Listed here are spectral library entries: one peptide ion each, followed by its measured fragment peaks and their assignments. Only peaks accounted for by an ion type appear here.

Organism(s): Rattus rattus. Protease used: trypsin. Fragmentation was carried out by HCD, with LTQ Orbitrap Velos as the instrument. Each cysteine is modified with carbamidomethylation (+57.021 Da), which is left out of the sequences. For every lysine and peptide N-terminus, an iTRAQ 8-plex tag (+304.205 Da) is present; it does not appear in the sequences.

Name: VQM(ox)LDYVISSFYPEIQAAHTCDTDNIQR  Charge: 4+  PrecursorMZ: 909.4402
136.076 63 Imm-Y
175.119 8 y1
340.188 22 internal PEI
404.278 23 b1
468.244 6 internal PEIQ
504.211 6 internal QM(ox)LD
530.304 21 y4
532.336 15 b2
539.278 7 internal PEIQA
679.375 12 b3
746.379 15 y6
792.461 6 b4
821.880 10 y14^2
822.381 15 y14^2+i
907.483 65 b5
925.926 8 y16-H2O^2
926.428 13 y16-NH3^2
934.931 56 y16^2
935.433 100 y16^2+i
1007.952 5 y17-NH3^2
1008.454 8 y17-NH3^2+i
1016.465 23 y17^2
1021.433 6 y8
1070.545 47 b6
1122.484 11 y9
1169.618 32 b7
1259.540 8 y10
1260.547 9 y10+i
Probability correct: 99%

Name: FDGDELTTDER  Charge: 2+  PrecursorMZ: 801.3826
102.055 4 Imm-E
112.087 4 Imm-R-NH3
157.107 2 y1-H2O
158.092 11 y1-NH3
173.056 4 internal DG
175.119 50 y1
215.139 3 internal LT
217.082 6 internal TD
245.077 8 internal DE
286.152 7 y2-H2O
287.135 11 y2-NH3
288.083 5 internal DGD
302.098 5 internal GDE
304.162 100 y2
305.209 3 whole tag
402.162 4 y3-NH3
417.125 3 internal DGDE
419.189 4 y3
424.283 6 a1
452.278 10 b1
503.208 3 y4-NH3
520.236 3 y4
567.305 14 b2
621.285 4 y5
734.368 6 y6
735.362 3 y6+i
739.353 11 b4
840.399 3 a5
845.403 3 y7-H2O
863.411 9 y7
868.398 8 b5
1035.460 7 y9
Probability correct: 99%